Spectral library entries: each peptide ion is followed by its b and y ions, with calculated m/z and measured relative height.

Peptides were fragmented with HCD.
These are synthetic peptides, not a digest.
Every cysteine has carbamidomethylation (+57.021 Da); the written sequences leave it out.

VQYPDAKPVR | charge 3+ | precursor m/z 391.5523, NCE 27
175.119 60 y(1)
186.124 20 y(3)(2+)
228.134 230 b(2)
285.690 150 y(5)(2+)
343.203 90 y(6)(2+)
371.240 549 y(3)
391.198 50 b(3)
391.730 999 y(7)(2+)
473.261 569 y(8)(2+)
499.335 80 y(4)
537.291 50 y(9)(2+)
570.372 200 y(5)
685.399 190 y(6)
782.452 340 y(7)

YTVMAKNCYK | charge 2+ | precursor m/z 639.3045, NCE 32
147.113 150 y(1)
265.118 589 b(2)
310.176 100 y(2)
356.676 20 y(5)(2+)
364.187 140 b(3)
392.195 70 y(6)(2+)
457.715 370 y(7)(2+)
470.207 150 y(3)
495.227 40 b(4)
507.249 609 y(8)(2+)
557.773 420 y(9)(2+)
566.252 50 b(9)(2+)
584.250 380 y(4)
712.345 370 y(5)
783.382 829 y(6)
808.402 20 b(7)
914.422 999 y(7)
968.433 50 b(8)
1013.491 559 y(8)
1114.538 120 y(9)
1131.496 20 b(9)

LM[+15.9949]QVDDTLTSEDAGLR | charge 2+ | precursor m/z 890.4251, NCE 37
175.119 300 y(1)
261.127 619 b(2)
288.203 30 y(2)
345.224 90 y(3)
389.185 350 b(3)
416.262 999 y(4)
488.254 50 b(4)
531.289 220 y(5)
660.331 100 y(6)
747.363 270 y(7)
848.411 519 y(8)
961.495 330 y(9)
1062.543 539 y(10)
1177.570 370 y(11)
1292.596 769 y(12)
1391.665 340 y(13)
1519.724 200 y(14)

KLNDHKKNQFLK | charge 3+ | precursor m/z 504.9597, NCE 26
147.113 266 y(1)
368.709 133 b(6)(2+)
453.282 200 y(7)(2+)
471.256 400 b(4)
521.811 999 y(8)(2+)
608.315 133 b(5)
627.341 133 b(10)(2+)
636.346 533 y(10)(2+)
649.367 133 y(5)
683.883 599 b(11)(2+)
692.888 999 y(11)(2+)
736.410 67 b(6)
777.462 266 y(6)